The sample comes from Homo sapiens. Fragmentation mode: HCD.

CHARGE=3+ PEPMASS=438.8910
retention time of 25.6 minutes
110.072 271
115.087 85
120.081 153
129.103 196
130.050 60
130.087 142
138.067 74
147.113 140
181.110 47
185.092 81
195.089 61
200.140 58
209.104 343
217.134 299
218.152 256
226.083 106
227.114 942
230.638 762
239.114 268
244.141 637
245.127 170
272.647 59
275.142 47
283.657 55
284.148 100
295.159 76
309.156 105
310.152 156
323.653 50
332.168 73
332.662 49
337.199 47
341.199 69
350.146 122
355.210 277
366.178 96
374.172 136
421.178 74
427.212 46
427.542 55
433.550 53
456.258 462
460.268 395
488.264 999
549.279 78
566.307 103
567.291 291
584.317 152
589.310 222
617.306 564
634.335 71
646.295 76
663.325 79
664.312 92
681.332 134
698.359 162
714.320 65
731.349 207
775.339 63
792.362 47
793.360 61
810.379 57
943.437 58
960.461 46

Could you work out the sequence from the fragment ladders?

In neutral form, the 3+ precursor at m/z 438.8910 has a mass of 1313.651 Da.

Stepping through the y ions from the C-terminus, beginning from water plus a proton (19.018):
y1 147.113: +128.095 = K
y2 218.152: +71.039 = A
y3 355.210: +137.058 = H
y4 456.258: +101.048 = T
y5 584.317: +128.059 = Q
y6 698.359: +114.042 = N
Intact peptide (MH+) less the final y ion: 616.30 = residues left unassigned

b-ion series, N-terminus onward, starting at 1.007 (a proton):
b2 244.141: +243.134 = possibly D + K, or R + S
b4 488.264: +244.123 = possibly F + P, or L/I + M
b5 617.306: +129.042 = a gap consistent with E
b6 731.349: +114.043 = N
b8 960.461: +229.112 = possibly Q + T
How far from the last b ion to MH+ minus water? 336.19 = residues left unassigned

The steps fix {243.134}{244.123}{129.042}NQTHAK, where a mass stands for residues that they leave open.

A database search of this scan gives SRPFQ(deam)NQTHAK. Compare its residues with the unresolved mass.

243.134 Da is SR, whose residues add up to 243.133.
244.123 Da is PF, whose residues add up to 244.121.
129.042 Da is Q(deam), whose residues add up to 129.043.
The whole peptide comes to 1313.648 Da, against 1313.651 measured.

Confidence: 99%
Peaks accounted for: [(147.113, "y1 +K"), (218.152, "y2 +A"), (355.210, "y3 +H"), (456.258, "y4 +T"), (584.317, "y5 +Q"), (698.359, "y6 +N"), (244.141, "b2 +SR"), (488.264, "b4 +PF"), (617.306, "b5 +Q(deam)"), (309.156, "b5(2+)"), (731.349, "b6 +N"), (366.178, "b6(2+)"), (960.461, "b8 +QT"), (129.103, "y1-H2O"), (130.087, "y1-NH3"), (200.140, "y2-H2O"), (337.199, "y3-H2O"), (566.307, "y5-H2O"), (567.291, "y5-NH3"), (283.657, "y5-H2O(2+)"), (284.148, "y5-NH3(2+)"), (681.332, "y6-NH3"), (810.379, "y7-NH3"), (227.114, "b2-NH3"), (714.320, "b6-NH3"), (943.437, "b8-NH3"), (460.268, "a4"), (589.310, "a5"), (181.110, "HA-CO internal"), (209.104, "HA internal"), (217.134, "PF-CO internal"), (239.114, "TH internal"), (245.127, "PF internal"), (310.152, "THA internal"), (374.172, "PFQ(deam) internal"), (110.072, "immonium H"), (120.081, "immonium F")]